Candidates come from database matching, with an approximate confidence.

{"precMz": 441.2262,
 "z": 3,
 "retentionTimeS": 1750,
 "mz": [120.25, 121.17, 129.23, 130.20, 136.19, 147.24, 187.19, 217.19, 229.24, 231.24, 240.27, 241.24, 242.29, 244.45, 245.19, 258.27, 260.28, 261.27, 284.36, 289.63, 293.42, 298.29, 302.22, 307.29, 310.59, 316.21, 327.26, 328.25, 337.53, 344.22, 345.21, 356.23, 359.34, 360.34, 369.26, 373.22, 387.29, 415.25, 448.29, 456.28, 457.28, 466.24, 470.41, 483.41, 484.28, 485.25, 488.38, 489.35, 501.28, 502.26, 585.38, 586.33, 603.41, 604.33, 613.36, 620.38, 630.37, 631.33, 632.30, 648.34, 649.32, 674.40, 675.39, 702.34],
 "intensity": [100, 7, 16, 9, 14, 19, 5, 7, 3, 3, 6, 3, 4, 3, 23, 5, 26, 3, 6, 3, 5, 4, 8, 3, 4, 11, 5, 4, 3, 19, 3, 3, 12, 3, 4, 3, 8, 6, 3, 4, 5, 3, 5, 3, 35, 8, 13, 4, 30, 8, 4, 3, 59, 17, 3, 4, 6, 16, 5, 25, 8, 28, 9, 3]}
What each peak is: 147.24 (y1) | 260.28 (y2) | 359.34 (y3) | 488.38 (y4) | 603.41 (y5) | 302.22 (y5 2+) | 674.40 (y6) | 258.27 (b2) | 387.29 (b3) | 501.28 (b4) | 648.34 (b5) | 129.23 (y1-H2O) | 470.41 (y4-H2O) | 369.26 (b3-H2O) | 484.28 (b4-NH3) | 630.37 (b5-H2O) | 631.33 (b5-NH3) | 120.25 (imm. F) | 485.25 (b4-NH3 isotope) | 489.35 (y4 isotope) | 502.26 (b4 isotope) | 604.33 (y5 isotope) | 632.30 (b5-NH3 isotope) | 649.32 (b5 isotope) | 675.39 (y6 isotope)
Best candidate: KEENFADEVLK (confidence 99%)
Modified residues: none | Precursor error: +0.5 ppm | Intensity explained: 69% | Cleavages seen: 9 of 10 | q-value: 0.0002 | Organism: Ruminiclostridium cellulolyticum | Measured neutral mass: 1320.657 Da | Residues the ladder does not order: K1-E2

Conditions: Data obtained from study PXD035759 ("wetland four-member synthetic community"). Protease: trypsin. Instrument = LTQ Orbitrap Elite; fragmentation = HCD. The fragment scans are low resolution (about ±0.5 m/z).